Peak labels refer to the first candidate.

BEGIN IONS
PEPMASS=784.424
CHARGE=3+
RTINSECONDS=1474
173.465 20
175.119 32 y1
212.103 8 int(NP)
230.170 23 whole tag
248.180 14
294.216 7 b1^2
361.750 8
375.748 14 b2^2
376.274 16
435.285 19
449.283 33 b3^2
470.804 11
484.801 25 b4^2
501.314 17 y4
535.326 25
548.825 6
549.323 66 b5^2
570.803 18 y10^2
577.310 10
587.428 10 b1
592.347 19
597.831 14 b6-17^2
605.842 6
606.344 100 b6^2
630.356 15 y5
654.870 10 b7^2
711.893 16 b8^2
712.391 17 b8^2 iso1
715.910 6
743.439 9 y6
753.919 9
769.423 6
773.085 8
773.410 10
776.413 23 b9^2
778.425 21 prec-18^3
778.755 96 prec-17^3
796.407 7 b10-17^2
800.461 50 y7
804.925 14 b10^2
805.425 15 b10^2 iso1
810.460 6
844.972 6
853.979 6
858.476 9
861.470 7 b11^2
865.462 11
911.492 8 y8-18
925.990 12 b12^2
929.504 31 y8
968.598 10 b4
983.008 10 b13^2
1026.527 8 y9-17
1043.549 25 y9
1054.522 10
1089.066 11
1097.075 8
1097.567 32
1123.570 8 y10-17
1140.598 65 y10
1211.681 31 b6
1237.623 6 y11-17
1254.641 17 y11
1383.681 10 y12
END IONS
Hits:
1. [TMT6plex]-K[TMT6plex]YFAENPNEGLENLVR | 90%
Calculated mass: 2350.2687 Da; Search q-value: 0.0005; Source protein: Bromo domain-containing protein (CTHT_0038800, G0S8N9); Organism: Chaetomium thermophilum; Order taken from the database: L14-V15

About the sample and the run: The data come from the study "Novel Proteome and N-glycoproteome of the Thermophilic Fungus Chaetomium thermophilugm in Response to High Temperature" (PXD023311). Species sampled: Thermochaetoides thermophila. For digestion, trypsin was used. MS/MS on Q Exactive Plus, fragmentation by HCD.